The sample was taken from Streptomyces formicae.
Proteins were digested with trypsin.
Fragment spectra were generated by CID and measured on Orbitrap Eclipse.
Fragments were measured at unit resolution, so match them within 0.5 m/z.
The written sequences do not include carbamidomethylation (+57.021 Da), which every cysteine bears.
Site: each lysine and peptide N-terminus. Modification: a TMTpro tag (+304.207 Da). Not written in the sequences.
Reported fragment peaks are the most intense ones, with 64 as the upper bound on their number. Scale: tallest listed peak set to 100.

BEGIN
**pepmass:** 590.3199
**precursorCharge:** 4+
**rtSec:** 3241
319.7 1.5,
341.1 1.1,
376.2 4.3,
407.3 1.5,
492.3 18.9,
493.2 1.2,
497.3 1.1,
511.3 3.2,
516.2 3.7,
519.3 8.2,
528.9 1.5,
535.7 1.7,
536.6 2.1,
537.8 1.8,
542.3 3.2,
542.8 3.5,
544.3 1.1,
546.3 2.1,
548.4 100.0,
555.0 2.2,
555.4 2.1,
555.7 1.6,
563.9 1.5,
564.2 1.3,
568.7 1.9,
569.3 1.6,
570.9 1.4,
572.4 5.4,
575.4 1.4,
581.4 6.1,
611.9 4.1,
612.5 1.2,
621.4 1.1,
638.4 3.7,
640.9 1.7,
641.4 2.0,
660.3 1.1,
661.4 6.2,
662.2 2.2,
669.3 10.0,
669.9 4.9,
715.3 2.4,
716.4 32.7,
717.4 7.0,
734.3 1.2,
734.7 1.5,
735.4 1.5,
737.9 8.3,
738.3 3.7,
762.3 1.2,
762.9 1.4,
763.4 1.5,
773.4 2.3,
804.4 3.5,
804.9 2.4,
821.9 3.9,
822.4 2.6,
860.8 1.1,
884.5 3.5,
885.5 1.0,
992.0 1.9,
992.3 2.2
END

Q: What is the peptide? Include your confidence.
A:
#1 APAGDPAHDNSVNGLPLRPR - 0.99

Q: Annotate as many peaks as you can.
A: 638.4 -> y5; 555.0 -> y10 2+; 611.9 -> y11 2+; 737.9 -> y13 2+; 492.3 -> y13 3+; 773.4 -> y14 2+; 821.9 -> y15 2+; 548.4 -> y15 3+; 376.2 -> b1; 716.4 -> b5; 884.5 -> b7; 804.4 -> b14 2+; 669.3 -> b11 2+ or y12 2+; 717.4 -> b5 isotope; 885.5 -> b7 isotope

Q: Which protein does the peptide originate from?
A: Putative large secreted protein (KY5_1825, A0A291Q5T2), residues 162 to 181.

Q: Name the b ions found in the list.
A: b1, b5, b7 and b14.

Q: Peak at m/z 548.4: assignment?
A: Ion y15 3+ is the peak at m/z 548.4: the last 15 residues (PAHDNSVNGLPLRPR), charge 3+.